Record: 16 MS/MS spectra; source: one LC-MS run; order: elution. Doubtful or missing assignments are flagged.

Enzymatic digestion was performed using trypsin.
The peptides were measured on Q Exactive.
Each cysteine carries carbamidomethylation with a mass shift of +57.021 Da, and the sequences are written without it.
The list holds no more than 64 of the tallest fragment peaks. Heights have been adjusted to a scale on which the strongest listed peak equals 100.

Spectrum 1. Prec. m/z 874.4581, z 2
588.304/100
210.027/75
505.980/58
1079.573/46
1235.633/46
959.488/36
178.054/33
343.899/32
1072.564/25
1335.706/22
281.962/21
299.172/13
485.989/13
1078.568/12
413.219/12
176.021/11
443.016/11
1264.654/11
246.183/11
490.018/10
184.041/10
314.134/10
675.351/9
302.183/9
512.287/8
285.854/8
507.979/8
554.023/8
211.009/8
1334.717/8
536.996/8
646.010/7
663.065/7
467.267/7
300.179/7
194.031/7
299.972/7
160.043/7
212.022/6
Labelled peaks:
588.304 → y6
959.488 → y10
1072.564 → y11
1235.633 → y12
1334.717 → y13
413.219 → b4
512.287 → b5
675.351 → b6
Best hit: LGNQVYISGQVPSEAGK selected as M+1
ID confidence: 90%
Measured neutral mass: 1746.902 Da (M+1 peak) | Stretches of unproven order: L1-Q4, S8-V11, P12-K17

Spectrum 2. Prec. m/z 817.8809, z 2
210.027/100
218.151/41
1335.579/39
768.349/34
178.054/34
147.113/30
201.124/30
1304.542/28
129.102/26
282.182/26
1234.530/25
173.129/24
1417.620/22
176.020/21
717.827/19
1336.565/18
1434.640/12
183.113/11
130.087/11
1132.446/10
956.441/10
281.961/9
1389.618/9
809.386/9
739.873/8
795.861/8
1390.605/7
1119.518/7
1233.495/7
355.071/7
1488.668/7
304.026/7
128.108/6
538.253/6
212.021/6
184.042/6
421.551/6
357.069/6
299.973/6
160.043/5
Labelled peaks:
147.113 → y1
218.151 → y2
1234.530 → y11
1335.579 → y12
1434.640 → y13
717.827 → y13^2
768.349 → y14^2
201.124 → b2
538.253 → b5
1132.446 → b10
1233.495 → b11
1304.542 → b12
1417.620 → b13
1488.668 → b14
129.102 → y1-H2O
130.087 → y1-NH3
183.113 → b2-H2O
282.182 → b3-H2O
173.129 → a2
1389.618 → a13
Best hit: VTVTDYDSNDTALAK, carrying a sodium ion in place of a proton (+21.982 Da) at an undetermined site
ID confidence: 90%
Measured neutral mass: 1633.747 Da

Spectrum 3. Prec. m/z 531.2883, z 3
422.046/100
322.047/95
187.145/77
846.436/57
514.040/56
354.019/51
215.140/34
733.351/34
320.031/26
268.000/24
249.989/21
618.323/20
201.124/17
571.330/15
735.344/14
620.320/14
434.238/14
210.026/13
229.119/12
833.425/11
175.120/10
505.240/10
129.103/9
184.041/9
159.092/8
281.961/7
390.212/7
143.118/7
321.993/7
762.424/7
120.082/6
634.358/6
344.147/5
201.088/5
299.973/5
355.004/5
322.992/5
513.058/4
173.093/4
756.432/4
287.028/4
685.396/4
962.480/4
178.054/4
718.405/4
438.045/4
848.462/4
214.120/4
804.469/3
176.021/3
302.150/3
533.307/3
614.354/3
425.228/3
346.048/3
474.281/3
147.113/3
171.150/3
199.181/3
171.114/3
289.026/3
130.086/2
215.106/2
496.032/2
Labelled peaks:
175.120 → y1
434.238 → y4
620.320 → y5
735.344 → y6
614.354 → b6
685.396 → b7
756.432 → b8
302.150 → y5-NH3^2
159.092 → W immonium
Best hit: SSKPTIAAVDWGTTR selected as M+2
ID confidence: 75%
Measured neutral mass: 1590.843 Da (M+2 peak)

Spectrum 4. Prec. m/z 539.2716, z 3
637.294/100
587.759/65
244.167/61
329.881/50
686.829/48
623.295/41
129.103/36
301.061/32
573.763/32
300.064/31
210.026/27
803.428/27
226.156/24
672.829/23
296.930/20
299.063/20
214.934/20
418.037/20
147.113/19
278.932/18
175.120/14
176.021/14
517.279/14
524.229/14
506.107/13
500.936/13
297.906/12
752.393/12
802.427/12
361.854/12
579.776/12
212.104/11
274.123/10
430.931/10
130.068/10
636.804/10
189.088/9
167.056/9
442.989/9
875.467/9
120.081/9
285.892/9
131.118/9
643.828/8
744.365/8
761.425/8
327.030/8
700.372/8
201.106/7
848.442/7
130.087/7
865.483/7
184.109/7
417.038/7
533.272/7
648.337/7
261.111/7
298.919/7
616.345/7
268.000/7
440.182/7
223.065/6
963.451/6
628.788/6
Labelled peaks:
147.113 → y1
244.167 → y2
643.828 → y12^2
700.372 → y13^2
129.103 → y1-H2O
130.087 → y1-NH3
226.156 → y2-H2O
189.088 → a2
533.272 → prec-H2O^3
Best hit: DTLNGNPPVEVVVPK plus a calcium ion in place of two protons (+37.947 Da), site not determined
ID confidence: 40%
Measured neutral mass: 1614.793 Da

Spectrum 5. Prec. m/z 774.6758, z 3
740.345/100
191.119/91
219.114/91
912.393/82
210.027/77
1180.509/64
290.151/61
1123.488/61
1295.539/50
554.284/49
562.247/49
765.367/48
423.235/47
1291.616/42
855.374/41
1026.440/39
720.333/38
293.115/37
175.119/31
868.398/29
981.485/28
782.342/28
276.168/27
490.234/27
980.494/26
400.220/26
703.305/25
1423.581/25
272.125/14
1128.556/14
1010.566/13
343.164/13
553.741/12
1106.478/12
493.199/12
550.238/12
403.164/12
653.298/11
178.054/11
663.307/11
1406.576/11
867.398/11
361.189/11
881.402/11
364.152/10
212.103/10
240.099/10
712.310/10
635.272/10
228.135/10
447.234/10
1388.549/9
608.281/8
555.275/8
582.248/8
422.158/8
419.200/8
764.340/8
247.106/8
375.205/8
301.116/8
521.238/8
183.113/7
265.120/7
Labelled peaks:
175.119 → y1
276.168 → y2
423.235 → y3
554.284 → y4
740.345 → y6
855.374 → y7
912.393 → y8
1026.440 → y9
219.114 → b2
290.151 → b3
361.189 → b4
490.234 → b5
653.298 → b6
782.342 → b7
881.402 → b8
764.340 → b7-H2O
1106.478 → b10-H2O
191.119 → a2
228.135 → int(VQ)
265.120 → int(EY-CO)
272.125 → int(AAE)
293.115 → int(EY)
301.116 → int(QDG)
343.164 → int(VQD)
364.152 → int(AEY)
422.158 → int(EYE)
493.199 → int(AEYE)
Best hit: AFAAEYEVQDGP[+15.9949]NGDGEMFTR selected as M+2
ID confidence: 90%
Measured neutral mass: 2321.006 Da (M+2 peak) | Stretches of unproven order: A1-F2, Q9-P12, G16-E17

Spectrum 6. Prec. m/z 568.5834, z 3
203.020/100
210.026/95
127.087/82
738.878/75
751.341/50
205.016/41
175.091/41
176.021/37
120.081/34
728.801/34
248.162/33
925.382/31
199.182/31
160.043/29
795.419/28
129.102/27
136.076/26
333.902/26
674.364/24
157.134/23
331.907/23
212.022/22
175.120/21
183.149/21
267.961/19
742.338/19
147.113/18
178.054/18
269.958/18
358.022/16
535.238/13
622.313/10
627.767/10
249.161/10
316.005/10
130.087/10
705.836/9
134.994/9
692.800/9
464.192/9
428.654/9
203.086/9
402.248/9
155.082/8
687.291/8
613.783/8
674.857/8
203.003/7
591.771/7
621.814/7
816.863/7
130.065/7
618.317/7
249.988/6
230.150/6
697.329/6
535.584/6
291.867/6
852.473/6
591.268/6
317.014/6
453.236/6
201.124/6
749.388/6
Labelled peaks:
147.113 → y1
248.162 → y2
749.388 → y6
613.783 → y10^2
751.341 → y13^2
816.863 → y14^2
203.086 → b2
129.102 → y1-H2O
130.087 → y1-NH3
230.150 → y2-H2O
742.338 → y13-H2O^2
175.091 → a2
120.081 → F immonium
Best hit: AMGFAPENVILCDTK with a calcium ion in place of two protons (+37.947 Da) (unlocalised)
ID confidence: 40%
Measured neutral mass: 1702.728 Da

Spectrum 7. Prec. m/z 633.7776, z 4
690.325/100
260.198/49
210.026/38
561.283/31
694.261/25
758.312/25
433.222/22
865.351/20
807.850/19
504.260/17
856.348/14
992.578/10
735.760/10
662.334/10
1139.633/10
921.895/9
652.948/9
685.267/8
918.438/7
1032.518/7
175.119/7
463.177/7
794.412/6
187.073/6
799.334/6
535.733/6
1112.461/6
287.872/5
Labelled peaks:
260.198 → y2
1032.518 → y9
807.850 → y14^2
865.351 → y15^2
921.895 → y16^2
433.222 → b3
504.260 → b4
561.283 → b5
690.325 → b6
918.438 → b8
694.261 → b12^2
799.334 → b14^2
856.348 → y15-H2O^2
685.267 → b12-H2O^2
662.334 → a6
187.073 → int(GE)
Best hit: RFEAGELDSNDDIPTEQMADLK plus a calcium ion in place of two protons (+37.947 Da), site not determined
ID confidence: 40%
Measured neutral mass: 2531.081 Da

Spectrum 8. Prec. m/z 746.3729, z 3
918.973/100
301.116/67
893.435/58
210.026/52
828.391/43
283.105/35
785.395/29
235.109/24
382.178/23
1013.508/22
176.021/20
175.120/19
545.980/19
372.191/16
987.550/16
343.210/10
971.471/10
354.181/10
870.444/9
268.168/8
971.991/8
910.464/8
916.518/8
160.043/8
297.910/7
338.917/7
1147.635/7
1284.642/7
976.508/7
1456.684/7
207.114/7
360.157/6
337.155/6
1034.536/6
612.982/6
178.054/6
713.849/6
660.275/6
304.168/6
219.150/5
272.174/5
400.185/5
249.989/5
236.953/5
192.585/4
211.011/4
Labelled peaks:
175.120 → y1
916.518 → y8
987.550 → y9
1284.642 → y11
1456.684 → y13
785.395 → y14^2
870.444 → y16^2
918.973 → y17^2
301.116 → b3
400.185 → b4
910.464 → y17-NH3^2
283.105 → b3-H2O
382.178 → b4-H2O
372.191 → a4
268.168 → int(PGI)
Best hit: EGNVPGILGDCHASGIEIIER selected as M+1
ID confidence: 90%
Measured neutral mass: 2236.097 Da (M+1 peak) | Stretches of unproven order: E1-N3, G6-I7, G9-D10, C11-H12, S14-E20

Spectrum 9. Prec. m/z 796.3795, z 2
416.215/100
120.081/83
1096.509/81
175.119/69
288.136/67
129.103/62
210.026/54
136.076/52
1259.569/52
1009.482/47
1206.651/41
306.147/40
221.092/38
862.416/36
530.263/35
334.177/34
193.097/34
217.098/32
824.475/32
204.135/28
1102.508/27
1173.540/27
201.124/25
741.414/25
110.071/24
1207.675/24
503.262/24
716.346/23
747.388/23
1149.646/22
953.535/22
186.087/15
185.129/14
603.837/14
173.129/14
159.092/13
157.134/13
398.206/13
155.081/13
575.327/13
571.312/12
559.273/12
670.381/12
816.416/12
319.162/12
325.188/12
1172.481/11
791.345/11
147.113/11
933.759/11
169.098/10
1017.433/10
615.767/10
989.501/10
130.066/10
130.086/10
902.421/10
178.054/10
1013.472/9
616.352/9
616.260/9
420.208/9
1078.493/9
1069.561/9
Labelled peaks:
147.113 → y1
204.135 → y2
319.162 → y3
416.215 → y4
530.263 → y5
716.346 → y6
902.421 → y7
1102.508 → y9
1173.540 → y10
306.147 → b3
129.103 → y1-H2O
130.086 → y1-NH3
398.206 → y4-H2O
1013.472 → y8-H2O
217.098 → b2-H2O
288.136 → b3-H2O
616.260 → int(EWWN)
120.081 → F immonium
159.092 → W immonium
Best hit: FSALAAEWWNPN[+0.9840]GK
ID confidence: 98%
Measured neutral mass: 1590.744 Da | Stretches of unproven order: F1-A3, A6-E7

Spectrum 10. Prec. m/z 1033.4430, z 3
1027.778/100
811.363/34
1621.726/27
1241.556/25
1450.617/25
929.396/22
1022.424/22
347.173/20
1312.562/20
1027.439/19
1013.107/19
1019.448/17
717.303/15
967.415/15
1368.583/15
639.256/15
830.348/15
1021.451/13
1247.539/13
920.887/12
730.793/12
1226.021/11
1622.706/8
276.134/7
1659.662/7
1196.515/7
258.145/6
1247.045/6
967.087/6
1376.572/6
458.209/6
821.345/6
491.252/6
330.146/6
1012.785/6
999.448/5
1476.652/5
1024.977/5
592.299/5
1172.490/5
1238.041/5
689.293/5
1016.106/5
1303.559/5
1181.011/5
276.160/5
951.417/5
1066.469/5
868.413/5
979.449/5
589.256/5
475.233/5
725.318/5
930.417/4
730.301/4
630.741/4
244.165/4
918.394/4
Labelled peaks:
276.160 → y2
491.252 → y5
592.299 → y6
868.413 → y8
999.448 → y9
1241.556 → y12
1621.726 → y16
811.363 → y16^2
1196.515 → y23^2
1247.045 → y24^2
1312.562 → y25^2
967.087 → y27^3
347.173 → b3
475.233 → b4
1376.572 → b12
258.145 → y2-H2O
1238.041 → y24-H2O^2
1303.559 → y25-H2O^2
1476.652 → y28-H2O^2
330.146 → b3-NH3
458.209 → b4-NH3
589.256 → b5-NH3
951.417 → b8-NH3
1027.439 → prec-H2O^3
1027.778 → prec-NH3^3
967.415 → y27^3 iso1
1247.539 → y24^2 iso1
Best hit: QAFQMTNFAAEVTPPADGNAMEFTGSAEK plus a calcium ion in place of two protons (+37.947 Da), site not determined
ID confidence: 40%
Measured neutral mass: 3097.307 Da

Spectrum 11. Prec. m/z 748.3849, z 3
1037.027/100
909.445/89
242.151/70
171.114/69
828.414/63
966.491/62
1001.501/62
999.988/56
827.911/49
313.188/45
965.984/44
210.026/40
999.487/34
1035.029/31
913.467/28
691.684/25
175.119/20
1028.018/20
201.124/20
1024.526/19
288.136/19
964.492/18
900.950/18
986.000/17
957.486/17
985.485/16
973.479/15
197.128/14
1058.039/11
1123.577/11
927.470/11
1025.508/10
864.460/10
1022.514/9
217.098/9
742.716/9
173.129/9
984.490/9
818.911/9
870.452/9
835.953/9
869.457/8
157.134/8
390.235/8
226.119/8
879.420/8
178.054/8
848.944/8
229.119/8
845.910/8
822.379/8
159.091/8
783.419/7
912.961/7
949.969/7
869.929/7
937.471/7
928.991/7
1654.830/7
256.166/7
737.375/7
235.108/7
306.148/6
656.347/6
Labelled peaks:
175.119 → y1
1024.526 → y10
1123.577 → y11
869.457 → y17^2
912.961 → y18^2
235.108 → b2
306.148 → b3
879.420 → b8
949.969 → b19^2
1035.029 → b21^2
217.098 → b2-H2O
288.136 → b3-H2O
742.716 → prec-NH3^3
Best hit: FSAISPEFAAVVGEHAADVIGR
ID confidence: 45%
Lower-ranked matches: GIAAIYPNFIQIVASQESGVK + a calcium ion in place of two protons (+37.947 Da) (site open) (prob. 15%)
Another sequence also explains some of the peaks.
Measured neutral mass: 2242.133 Da

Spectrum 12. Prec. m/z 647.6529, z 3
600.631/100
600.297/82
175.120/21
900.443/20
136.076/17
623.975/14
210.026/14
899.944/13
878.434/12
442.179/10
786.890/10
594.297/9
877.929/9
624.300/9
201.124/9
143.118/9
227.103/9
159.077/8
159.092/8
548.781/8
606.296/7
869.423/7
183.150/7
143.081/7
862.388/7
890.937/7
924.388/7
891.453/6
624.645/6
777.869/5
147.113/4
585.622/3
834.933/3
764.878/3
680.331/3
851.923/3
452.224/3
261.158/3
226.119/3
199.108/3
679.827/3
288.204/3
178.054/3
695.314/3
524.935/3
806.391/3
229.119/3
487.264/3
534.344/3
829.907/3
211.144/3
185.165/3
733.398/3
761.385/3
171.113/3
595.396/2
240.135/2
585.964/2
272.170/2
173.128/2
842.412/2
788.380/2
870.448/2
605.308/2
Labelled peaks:
175.120 → y1
288.204 → y2
534.344 → y4
548.781 → y10^2
606.296 → y11^2
679.827 → y12^2
786.890 → y14^2
899.944 → y16^2
600.297 → y16^3
623.975 → y17^3
143.081 → b2
240.135 → b3
842.412 → y15-H2O^2
890.937 → y16-H2O^2
600.631 → y16^3 iso1
680.331 → y12^2 iso1
900.443 → y16^2 iso1
Best hit: AAPETIFDAGPGELFVLR + a calcium ion in place of two protons (+37.947 Da) (site open)
ID confidence: 90%
Measured neutral mass: 1939.937 Da

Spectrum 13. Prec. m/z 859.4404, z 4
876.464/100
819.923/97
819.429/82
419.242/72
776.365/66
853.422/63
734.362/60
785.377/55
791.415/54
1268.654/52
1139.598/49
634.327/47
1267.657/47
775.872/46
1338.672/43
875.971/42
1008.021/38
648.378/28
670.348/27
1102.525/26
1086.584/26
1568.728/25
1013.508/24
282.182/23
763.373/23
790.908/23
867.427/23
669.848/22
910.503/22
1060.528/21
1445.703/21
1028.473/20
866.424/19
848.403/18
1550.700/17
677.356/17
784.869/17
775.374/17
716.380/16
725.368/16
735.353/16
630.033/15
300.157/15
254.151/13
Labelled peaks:
419.242 → y3
648.378 → y5
910.503 → y7
1139.598 → y9
1267.657 → y11
634.327 → y11^2
1338.672 → y12
669.848 → y12^2
734.362 → y13^2
790.908 → y14^2
819.429 → y15^2
875.971 → y16^2
282.182 → b3
1568.728 → b15
784.869 → b15^2
725.368 → y13-H2O^2
1550.700 → b15-H2O
775.872 → b15-H2O^2
300.157 → int(GLE)
670.348 → y12^2 iso1
785.377 → b15^2 iso1
791.415 → y14^2 iso1
819.923 → y15^2 iso1
1268.654 → y11 iso1
Best hit: APIIMLTGHDTDSDTILGLEAGANDYVTKPFR selected as M+3
ID confidence: 90%
Measured neutral mass: 3433.732 Da (M+3 peak) | Stretches of unproven order: A1-I3, I4-T15, G22-A23, N24-D25, Y26-V27, T28-K29, P30-R32

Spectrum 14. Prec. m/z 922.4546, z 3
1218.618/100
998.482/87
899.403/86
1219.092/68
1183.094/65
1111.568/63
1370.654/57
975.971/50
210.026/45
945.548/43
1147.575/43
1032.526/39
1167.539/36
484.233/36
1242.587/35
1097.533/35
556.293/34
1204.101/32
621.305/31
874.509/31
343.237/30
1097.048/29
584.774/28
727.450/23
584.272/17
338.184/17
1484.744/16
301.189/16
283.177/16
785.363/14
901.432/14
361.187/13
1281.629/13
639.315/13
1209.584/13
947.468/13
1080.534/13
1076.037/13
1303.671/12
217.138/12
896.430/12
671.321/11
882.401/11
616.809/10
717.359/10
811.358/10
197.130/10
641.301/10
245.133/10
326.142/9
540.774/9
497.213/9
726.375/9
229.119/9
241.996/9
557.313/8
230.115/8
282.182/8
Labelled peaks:
338.184 → y2
556.293 → y4
671.321 → y5
785.363 → y6
899.403 → y7
998.482 → y8
1111.568 → y9
1242.587 → y10
1370.654 → y12
639.315 → b6
1167.539 → b11
621.305 → b6-H2O
Best hit: EAPNNIEAEQALLGAMLVNNDAFYR selected as M+2
ID confidence: 90%
Measured neutral mass: 2764.342 Da (M+2 peak) | Stretches of unproven order: E1-I6, E7-A11, G14-A15, A22-F23, Y24-R25

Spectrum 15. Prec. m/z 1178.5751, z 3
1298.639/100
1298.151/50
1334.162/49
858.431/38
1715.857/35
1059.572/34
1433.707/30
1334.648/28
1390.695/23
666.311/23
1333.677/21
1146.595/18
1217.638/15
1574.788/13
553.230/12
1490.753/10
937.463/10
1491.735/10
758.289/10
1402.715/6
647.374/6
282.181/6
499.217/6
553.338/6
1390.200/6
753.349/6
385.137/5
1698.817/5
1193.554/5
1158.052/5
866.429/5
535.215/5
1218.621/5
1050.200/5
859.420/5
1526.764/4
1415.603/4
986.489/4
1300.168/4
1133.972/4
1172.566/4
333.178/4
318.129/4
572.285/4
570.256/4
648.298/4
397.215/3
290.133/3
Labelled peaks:
647.374 → y6
1059.572 → y10
1146.595 → y11
1217.638 → y12
1402.715 → y14
1715.857 → y17
858.431 → y17^2
318.129 → b2
1698.817 → y17-NH3
290.133 → a2
1172.566 → prec-NH3^3
499.217 → int(PTDGQ)
570.256 → int(PTDGQA)
Best hit: MWPLMETSDLVGASWLPTDGQASPSDITQSLAK selected as M+1
ID confidence: 60%
Measured neutral mass: 3532.703 Da (M+1 peak)

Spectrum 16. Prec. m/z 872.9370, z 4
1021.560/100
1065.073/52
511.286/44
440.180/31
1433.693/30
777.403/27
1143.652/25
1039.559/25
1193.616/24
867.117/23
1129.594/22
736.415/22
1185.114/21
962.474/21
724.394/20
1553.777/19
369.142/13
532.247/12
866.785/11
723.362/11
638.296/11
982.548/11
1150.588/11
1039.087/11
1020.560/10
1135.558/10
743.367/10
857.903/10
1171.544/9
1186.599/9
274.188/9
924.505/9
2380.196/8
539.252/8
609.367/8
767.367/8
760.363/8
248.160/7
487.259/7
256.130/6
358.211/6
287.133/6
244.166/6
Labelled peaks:
248.160 → y2
609.367 → y5
724.394 → y6
924.505 → y8
1021.560 → y9
511.286 → y9^2
1150.588 → y10
962.474 → b9
1433.693 → b13
1186.599 → b11-H2O
256.130 → int(PAS)
Best hit: LAVGYTLDELENDITGGATPASFEPSIDYVVTK selected as M+3
ID confidence: 90%
Measured neutral mass: 3487.719 Da (M+3 peak) | Stretches of unproven order: L1-E9, L10-D13, I14-F23, S26-I27, Y29-V31, T32-K33